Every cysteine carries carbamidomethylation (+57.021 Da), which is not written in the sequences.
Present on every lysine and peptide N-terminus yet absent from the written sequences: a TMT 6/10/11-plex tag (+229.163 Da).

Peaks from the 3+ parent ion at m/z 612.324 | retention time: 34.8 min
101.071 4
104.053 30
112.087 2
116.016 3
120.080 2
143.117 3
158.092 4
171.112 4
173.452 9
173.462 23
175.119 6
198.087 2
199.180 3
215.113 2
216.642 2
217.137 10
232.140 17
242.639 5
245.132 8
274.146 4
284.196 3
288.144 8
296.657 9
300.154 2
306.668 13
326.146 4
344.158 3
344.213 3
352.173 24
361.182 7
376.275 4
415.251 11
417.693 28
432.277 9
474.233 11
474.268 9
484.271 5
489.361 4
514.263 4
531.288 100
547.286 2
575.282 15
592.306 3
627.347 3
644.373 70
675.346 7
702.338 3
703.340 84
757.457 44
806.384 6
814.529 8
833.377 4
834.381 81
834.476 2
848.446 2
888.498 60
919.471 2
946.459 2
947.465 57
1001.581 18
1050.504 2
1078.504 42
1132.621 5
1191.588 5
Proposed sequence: NACQMLMILGLEGR
Certainty: very strong, 99%
Modified residues: only the fixed ones; Calculated mass: 1833.9466 Da; Bonds covered: 13 of 13; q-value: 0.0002; Neutral mass: 1833.950 Da
Fragment ions: 175.119 = y1, 232.140 = y2, 361.182 = y3, 474.268 = y4, 531.288 = y5, 644.373 = y6, 757.457 = y7, 888.498 = y8, 1001.581 = y9, 1132.621 = y10, 344.213 = b1, 415.251 = b2, 575.282 = b3, 703.340 = b4, 834.381 = b5, 947.465 = b6, 1078.504 = b7, 1191.588 = b8, 158.092 = y1-NH3, 215.113 = y2-NH3, 344.158 = y3-NH3, 514.263 = y5-NH3, 627.347 = y6-NH3, 547.286 = a3, 675.346 = a4, 806.384 = a5, 919.471 = a6, 1050.504 = a7, 143.117 = int. LG-CO, 171.112 = int. LG, 217.137 = int. ML-CO, 245.132 = int. ML, 284.196 = int. ILG, 300.154 = int. GLE, 101.071 = immonium Q, 104.053 = immonium M, 112.087 = immonium R-NH3

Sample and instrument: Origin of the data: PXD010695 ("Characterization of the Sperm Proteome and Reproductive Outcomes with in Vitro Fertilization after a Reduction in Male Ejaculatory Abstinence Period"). Species of origin: Homo sapiens. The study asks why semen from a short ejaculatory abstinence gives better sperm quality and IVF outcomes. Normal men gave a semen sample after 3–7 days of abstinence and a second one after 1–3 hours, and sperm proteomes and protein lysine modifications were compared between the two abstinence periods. Conditions of this sample: material: sperm from semen; clinical group: normal. Protease for the digest: trypsin. Fragmentation by HCD; spectra measured on Orbitrap Fusion.